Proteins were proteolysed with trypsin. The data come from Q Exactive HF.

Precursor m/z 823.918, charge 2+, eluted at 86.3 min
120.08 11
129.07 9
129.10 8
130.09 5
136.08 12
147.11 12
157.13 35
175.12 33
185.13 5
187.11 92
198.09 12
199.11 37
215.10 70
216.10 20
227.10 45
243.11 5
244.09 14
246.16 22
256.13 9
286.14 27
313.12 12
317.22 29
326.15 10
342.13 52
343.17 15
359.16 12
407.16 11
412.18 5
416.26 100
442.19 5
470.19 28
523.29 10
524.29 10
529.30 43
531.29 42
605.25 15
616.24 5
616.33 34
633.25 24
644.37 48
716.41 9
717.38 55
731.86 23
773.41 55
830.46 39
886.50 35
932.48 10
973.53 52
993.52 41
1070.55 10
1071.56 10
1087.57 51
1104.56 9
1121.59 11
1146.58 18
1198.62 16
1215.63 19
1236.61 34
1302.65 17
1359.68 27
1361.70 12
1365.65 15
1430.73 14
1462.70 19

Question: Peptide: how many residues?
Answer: Length: 15 residues.

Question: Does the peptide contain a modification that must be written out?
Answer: The answer is no.

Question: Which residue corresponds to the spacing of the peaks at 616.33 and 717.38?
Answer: Observed difference: 101.05. Matching residue: threonine (T). Residue mass: 101.05.

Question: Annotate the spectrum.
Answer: 129.10: y1-H2O, 130.09: y1-NH3, 136.08: Y immonium, 147.11: y1, 157.13: a2, 185.13: b2, 317.22: y3, 342.13: int. PED, 407.16: int. DQY, 470.19: int. PEDQ, 529.30: y5, 616.33: y6, 633.25: int. PEDQY, 717.38: y7, 731.86: y13 2+, 830.46: y8, 993.52: y9, 1104.56: y10-NH3, 1121.59: y10, 1236.61: y11, 1365.65: y12, 1462.70: y13

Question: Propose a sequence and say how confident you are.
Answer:
* AIPEDQYITSPDGLK [firm, 99%]
Likely co-fragmented peptide: DVAGSQNSLEIDGLAR, charge 2, m/z 822.91; its peaks: 175.12: y1, 215.10: b2, 246.16: y2, 286.14: b3, 416.26: y4, 531.29: y5, 644.37: y6, 773.41: y7, 973.53: y9, 1087.57: y10, 1215.63: y11, 1302.65: y12, 1359.68: y13